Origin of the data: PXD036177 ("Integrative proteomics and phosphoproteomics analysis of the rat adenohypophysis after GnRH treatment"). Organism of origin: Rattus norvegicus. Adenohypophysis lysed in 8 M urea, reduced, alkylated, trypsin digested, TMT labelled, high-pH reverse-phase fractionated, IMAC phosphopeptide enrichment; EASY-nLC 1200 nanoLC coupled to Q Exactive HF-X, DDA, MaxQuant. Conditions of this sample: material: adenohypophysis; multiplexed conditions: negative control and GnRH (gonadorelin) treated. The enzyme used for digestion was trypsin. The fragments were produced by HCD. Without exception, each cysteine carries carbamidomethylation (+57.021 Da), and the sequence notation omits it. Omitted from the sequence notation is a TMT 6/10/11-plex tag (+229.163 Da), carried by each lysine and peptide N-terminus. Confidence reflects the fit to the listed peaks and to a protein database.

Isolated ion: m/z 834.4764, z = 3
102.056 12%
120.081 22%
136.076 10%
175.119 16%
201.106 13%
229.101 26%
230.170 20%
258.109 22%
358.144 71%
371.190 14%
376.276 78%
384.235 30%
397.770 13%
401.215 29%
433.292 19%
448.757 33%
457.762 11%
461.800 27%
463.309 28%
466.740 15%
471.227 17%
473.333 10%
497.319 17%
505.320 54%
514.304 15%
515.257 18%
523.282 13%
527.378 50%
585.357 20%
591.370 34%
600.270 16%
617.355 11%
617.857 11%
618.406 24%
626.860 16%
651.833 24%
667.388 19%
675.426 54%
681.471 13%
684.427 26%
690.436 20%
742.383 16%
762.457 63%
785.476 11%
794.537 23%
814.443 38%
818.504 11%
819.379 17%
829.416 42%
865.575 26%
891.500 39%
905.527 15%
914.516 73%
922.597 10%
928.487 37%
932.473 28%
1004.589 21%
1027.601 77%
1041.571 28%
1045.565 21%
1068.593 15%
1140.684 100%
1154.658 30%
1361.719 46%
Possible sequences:
1. NLQVTELLPMEIESGLEK 90%
Mods: only the fixed ones | Formula: C105[13C]8H191N23[15N]2O35S | Theoretical neutral mass: 2500.3864 Da | Matched intensity: 46% | Cleavages seen: 13 of 17 | Organism: Rattus norvegicus | Observed mass: 2500.407 Da | Order taken from the database: N1-Q3, P9-E11
What each peak is:
102.06: imm E
230.17: cleaved tag
358.14: internal PME
376.28: y1+
471.23: internal LPME
505.32: y2+
585.36: b3+
600.27: internal PMEIE
618.41: y3+
675.43: y4+
684.43: b4+
762.46: y5+
785.48: b5+
891.50: y6+
914.52: b6+
1004.59: y7+
1027.60: b7+
1140.68: b8+
1361.72: y10+